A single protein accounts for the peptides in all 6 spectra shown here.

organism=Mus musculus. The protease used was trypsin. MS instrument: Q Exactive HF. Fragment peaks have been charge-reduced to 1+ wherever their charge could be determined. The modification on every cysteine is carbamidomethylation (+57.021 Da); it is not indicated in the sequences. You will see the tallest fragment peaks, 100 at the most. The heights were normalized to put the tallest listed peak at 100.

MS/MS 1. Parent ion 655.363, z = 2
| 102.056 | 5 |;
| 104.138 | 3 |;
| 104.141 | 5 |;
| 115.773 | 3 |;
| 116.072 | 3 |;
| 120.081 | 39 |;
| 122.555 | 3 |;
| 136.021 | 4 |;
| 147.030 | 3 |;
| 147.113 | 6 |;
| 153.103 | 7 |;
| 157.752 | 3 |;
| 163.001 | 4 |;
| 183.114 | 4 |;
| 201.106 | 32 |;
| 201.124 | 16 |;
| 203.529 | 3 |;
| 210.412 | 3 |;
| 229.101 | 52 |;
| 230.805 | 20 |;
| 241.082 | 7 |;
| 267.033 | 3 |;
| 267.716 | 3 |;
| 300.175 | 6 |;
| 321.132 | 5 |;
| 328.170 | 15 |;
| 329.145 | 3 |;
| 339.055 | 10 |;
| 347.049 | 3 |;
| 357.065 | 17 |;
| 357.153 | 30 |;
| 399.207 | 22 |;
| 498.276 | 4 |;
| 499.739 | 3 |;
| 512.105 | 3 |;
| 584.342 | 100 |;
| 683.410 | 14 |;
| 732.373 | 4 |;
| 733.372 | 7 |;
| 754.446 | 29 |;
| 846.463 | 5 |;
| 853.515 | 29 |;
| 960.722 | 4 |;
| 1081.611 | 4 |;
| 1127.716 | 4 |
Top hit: EVPMVAVPPVGSK (0.99)
Fragment ions: 102.06 = a1, 147.11 = y1, 201.12 = a2, 328.17 = internal-VPM, 399.21 = internal-PMVA, 498.28 = internal-PMVAV, 584.34 = y6, 683.41 = y7, 754.45 = y8, 853.52 = y9, 1081.61 = y11

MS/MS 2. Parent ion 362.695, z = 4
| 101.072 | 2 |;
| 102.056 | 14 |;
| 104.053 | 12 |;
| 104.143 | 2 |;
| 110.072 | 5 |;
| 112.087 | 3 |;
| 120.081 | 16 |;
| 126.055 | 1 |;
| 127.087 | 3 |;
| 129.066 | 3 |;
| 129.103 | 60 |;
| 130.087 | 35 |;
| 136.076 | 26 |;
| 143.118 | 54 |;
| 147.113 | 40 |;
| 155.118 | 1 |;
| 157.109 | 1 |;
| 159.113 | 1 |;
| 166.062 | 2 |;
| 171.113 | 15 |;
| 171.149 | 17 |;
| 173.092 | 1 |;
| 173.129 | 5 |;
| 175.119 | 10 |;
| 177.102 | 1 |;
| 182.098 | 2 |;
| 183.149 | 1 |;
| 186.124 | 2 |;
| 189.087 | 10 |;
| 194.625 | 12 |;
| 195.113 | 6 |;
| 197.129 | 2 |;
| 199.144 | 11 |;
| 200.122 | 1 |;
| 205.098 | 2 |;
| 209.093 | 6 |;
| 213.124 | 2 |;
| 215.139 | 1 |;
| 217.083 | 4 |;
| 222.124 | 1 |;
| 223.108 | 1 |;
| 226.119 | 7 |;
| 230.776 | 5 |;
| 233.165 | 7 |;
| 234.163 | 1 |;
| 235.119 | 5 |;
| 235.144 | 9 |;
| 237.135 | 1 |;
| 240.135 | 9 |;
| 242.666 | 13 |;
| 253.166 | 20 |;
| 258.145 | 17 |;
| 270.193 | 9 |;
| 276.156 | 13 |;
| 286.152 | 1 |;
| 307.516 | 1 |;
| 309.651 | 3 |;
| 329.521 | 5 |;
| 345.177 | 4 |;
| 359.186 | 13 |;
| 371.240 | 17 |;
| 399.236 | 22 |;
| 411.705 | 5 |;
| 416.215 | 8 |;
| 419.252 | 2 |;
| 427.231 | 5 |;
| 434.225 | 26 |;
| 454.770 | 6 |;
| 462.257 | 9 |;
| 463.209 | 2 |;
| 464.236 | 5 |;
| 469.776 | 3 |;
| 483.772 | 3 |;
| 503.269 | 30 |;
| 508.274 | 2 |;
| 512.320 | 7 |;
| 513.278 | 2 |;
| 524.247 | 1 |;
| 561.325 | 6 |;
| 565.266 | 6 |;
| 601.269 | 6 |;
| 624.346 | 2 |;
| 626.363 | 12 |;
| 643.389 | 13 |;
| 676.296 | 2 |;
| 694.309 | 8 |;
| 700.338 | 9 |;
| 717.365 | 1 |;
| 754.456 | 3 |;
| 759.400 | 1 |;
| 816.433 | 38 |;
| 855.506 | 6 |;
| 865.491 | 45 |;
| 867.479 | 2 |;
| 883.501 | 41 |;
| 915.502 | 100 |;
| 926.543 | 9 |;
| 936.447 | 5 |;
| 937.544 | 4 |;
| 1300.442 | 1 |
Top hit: LRELNKEMASEK (0.99)
Fragment ions: 102.06 = immonium E, 104.05 = immonium M, 112.09 = immonium R-NH3, 127.09 = b2-NH3^2+, 129.10 = y1-H2O, 130.09 = y1-NH3, 147.11 = y1, 173.09 = y3-H2O^2+, 182.10 = y3^2+, 200.12 = b3^2+, 253.17 = b2-NH3, 258.15 = y2-H2O, 270.19 = b2, 276.16 = y2, 345.18 = y3-H2O, 371.24 = a3, 399.24 = b3, 411.71 = y7^2+, 416.22 = y4-H2O, 434.23 = y4, 512.32 = b4, 513.28 = internal-RELN, 565.27 = y5, 626.36 = b5, 676.30 = y6-H2O, 694.31 = y6, 754.46 = b6, 855.51 = a7, 865.49 = b7-H2O, 883.50 = b7, 936.45 = y8

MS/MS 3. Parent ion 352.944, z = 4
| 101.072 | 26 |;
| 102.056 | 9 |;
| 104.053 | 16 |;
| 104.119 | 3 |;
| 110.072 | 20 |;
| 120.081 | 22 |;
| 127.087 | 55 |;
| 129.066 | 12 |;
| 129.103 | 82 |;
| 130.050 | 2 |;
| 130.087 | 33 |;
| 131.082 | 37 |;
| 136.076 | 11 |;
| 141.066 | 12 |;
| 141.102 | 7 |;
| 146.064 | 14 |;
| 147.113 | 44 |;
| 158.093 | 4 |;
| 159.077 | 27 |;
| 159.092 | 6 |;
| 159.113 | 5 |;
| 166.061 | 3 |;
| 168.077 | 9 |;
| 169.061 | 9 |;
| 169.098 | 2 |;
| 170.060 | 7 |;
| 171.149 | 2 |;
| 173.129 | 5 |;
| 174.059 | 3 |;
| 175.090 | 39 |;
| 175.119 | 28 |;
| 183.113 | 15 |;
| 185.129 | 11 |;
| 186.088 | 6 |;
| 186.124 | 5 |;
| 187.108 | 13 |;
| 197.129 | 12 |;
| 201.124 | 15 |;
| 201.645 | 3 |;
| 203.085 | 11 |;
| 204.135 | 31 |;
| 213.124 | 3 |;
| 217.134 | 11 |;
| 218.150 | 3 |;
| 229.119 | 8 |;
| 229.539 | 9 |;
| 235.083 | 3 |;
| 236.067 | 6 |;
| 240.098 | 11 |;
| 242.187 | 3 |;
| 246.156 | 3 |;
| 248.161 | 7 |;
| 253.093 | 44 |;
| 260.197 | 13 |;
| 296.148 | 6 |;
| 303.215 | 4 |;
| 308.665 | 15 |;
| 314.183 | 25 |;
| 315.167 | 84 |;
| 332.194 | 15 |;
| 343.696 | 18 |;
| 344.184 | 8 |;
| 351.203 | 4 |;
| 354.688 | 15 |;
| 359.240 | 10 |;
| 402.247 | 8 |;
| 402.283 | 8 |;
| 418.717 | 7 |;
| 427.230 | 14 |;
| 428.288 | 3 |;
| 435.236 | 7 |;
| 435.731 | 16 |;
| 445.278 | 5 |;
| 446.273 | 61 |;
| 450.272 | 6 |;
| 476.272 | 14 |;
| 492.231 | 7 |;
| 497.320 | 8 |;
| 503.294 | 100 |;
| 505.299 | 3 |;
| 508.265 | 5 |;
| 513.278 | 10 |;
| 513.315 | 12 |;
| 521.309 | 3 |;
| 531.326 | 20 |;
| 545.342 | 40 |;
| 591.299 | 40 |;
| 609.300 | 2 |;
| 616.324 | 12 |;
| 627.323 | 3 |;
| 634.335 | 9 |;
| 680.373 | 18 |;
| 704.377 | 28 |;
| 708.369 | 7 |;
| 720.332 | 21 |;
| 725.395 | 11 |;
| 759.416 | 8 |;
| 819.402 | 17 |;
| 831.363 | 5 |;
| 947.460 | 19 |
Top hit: DHVKEVQQLQGK (0.99)
Fragment ions: 101.07 = immonium Q, 102.06 = immonium E, 110.07 = immonium H, 129.10 = y1-H2O, 130.09 = y1-NH3, 147.11 = y1, 186.12 = y2-H2O, 187.11 = y2-NH3, 204.14 = y2, 235.08 = b2-H2O, 253.09 = b2, 296.15 = b5-H2O^2+, 314.18 = y3-H2O, 315.17 = y3-NH3, 332.19 = y3, 351.20 = y6^2+, 354.69 = b6^2+, 418.72 = b7^2+, 427.23 = internal-QLQG, 445.28 = y4, 609.30 = b5, 680.37 = a6, 708.37 = b6, 819.40 = b7-NH3, 947.46 = b8-NH3

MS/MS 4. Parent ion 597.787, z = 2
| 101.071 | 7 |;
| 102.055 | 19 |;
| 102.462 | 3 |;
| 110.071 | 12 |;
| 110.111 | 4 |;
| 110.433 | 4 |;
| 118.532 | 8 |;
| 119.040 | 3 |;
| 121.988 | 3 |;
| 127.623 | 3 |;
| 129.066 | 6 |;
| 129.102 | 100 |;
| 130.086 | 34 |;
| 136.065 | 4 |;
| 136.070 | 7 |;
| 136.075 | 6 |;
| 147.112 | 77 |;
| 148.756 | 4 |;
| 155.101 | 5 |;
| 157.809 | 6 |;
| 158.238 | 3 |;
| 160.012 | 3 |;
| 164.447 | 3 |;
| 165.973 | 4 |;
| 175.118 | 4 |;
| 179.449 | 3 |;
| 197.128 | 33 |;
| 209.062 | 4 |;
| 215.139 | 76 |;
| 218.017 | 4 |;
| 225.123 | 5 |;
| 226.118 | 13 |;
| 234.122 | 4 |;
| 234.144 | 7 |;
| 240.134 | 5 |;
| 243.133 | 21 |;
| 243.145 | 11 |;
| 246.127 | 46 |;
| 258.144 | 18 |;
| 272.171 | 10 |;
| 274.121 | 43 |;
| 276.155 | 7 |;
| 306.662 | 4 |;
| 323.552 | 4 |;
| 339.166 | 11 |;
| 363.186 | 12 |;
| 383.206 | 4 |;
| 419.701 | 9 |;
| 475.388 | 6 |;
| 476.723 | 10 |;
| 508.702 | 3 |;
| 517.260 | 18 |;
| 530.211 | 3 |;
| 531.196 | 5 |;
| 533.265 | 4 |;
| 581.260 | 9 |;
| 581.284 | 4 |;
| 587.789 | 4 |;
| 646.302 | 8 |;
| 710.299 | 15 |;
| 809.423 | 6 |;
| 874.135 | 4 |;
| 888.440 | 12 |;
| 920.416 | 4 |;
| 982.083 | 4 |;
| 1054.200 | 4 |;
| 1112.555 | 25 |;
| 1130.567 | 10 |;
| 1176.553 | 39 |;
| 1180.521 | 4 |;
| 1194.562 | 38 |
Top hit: ELNKEM[+15.9949]ASEK (0.99)
Fragment ions: 102.06 = a1, 129.10 = y1-H2O, 130.09 = y1-NH3, 147.11 = y1, 215.14 = a2, 225.12 = b2-H2O, 243.13 = b2, 258.14 = y2-H2O, 276.16 = y2, 339.17 = b3-H2O, 363.19 = y3, 419.70 = y7^2+, 476.72 = y8^2+, 517.26 = y5-CH4SO, 533.27 = y9^2+, 581.26 = y5, 646.30 = y6-CH4SO, 710.30 = y6, 888.44 = y8-CH4SO, 1194.56 = prec

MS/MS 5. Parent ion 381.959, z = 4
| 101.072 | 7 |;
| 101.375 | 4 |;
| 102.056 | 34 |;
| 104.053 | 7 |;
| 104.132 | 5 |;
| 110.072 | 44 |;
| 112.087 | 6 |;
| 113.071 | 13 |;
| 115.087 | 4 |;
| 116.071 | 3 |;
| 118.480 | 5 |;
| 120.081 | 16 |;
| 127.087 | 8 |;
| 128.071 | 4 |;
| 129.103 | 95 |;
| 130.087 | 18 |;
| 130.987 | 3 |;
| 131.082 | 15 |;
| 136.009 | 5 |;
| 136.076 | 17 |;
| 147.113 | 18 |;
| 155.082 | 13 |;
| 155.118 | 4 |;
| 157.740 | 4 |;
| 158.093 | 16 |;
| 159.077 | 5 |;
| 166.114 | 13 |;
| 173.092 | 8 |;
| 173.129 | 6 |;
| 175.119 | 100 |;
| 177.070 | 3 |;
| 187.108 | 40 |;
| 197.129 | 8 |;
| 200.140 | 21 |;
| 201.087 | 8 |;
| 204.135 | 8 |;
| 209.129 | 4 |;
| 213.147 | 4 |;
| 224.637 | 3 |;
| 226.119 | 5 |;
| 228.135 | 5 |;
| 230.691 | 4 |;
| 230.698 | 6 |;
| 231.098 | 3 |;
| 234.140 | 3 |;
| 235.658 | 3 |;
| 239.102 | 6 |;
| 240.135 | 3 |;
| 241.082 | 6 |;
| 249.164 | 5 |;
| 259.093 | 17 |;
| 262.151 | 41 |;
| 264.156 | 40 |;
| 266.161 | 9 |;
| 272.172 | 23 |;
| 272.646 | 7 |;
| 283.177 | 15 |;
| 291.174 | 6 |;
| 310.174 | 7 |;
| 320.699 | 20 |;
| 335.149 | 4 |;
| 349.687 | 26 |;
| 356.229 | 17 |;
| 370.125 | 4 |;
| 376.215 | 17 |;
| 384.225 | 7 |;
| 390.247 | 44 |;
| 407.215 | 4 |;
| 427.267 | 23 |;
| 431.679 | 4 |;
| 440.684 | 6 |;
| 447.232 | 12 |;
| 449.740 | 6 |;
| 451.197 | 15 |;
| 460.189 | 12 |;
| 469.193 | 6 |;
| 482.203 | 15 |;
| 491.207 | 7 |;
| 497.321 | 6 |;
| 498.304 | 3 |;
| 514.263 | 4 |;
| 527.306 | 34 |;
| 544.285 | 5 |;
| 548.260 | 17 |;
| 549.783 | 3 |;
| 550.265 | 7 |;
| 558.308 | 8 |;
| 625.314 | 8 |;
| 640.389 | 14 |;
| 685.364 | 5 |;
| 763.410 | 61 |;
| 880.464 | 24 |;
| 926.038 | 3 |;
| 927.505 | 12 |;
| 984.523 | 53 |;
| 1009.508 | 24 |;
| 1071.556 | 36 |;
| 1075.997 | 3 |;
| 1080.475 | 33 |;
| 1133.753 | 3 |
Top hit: AKVGAAEEELHKSR (0.99)
Fragment ions: 102.06 = immonium E, 110.07 = immonium H, 112.09 = immonium R-NH3, 158.09 = y1-NH3, 175.12 = y1, 200.14 = b2, 228.14 = internal-VGA, 262.15 = y2, 264.16 = y4^2+, 320.70 = y5^2+, 356.23 = b4, 376.22 = y6-H2O^2+, 390.25 = y3, 427.27 = b5, 449.74 = y7^2+, 498.30 = b6, 514.26 = y8^2+, 527.31 = y4, 549.78 = y9^2+, 640.39 = y5, 880.46 = y7-H2O, 1009.51 = y8-H2O

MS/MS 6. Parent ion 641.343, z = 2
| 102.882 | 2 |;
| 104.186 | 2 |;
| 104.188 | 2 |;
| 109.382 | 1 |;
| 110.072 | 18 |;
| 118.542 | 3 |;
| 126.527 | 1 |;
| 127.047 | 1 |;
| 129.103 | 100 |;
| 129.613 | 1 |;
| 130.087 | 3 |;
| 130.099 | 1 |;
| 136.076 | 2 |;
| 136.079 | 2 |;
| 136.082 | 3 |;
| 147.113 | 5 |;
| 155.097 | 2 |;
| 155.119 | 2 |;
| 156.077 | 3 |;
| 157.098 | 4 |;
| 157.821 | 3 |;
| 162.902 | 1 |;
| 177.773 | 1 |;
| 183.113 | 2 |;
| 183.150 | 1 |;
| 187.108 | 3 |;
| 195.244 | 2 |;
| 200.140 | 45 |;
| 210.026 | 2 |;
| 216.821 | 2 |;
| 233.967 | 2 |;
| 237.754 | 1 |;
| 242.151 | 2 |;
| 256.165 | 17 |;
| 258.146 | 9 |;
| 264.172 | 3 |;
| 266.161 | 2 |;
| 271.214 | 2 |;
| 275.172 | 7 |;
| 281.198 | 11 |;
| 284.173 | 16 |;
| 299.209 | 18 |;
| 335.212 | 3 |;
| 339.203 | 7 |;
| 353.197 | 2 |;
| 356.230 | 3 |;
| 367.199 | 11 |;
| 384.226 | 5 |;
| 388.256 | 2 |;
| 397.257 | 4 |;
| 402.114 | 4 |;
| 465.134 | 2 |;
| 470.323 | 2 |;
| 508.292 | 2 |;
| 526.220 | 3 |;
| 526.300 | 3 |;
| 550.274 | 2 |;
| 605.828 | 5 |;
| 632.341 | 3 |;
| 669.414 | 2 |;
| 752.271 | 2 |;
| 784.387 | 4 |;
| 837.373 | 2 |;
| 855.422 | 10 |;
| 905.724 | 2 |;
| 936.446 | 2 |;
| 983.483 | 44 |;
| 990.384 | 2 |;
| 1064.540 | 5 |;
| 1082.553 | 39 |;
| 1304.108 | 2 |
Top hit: AKVGAAEEELHK (0.99)
Fragment ions: 110.07 = immonium H, 129.10 = y1-H2O, 130.09 = y1-NH3, 147.11 = y1, 157.10 = internal-VG, 183.11 = b2-NH3, 200.14 = b2, 266.16 = y2-H2O, 271.21 = a3, 281.20 = b3-H2O, 284.17 = y2, 299.21 = b3, 339.20 = b4-NH3, 356.23 = b4, 397.26 = y3, 508.29 = y4-H2O, 526.30 = y4, 605.83 = y11^2+, 632.34 = prec-H2O^2+, 784.39 = y6, 855.42 = y7, 983.48 = y9, 1064.54 = y10-H2O, 1082.55 = y10

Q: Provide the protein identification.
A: Ribosome-binding protein 1 (Rrbp1, Q99PL5).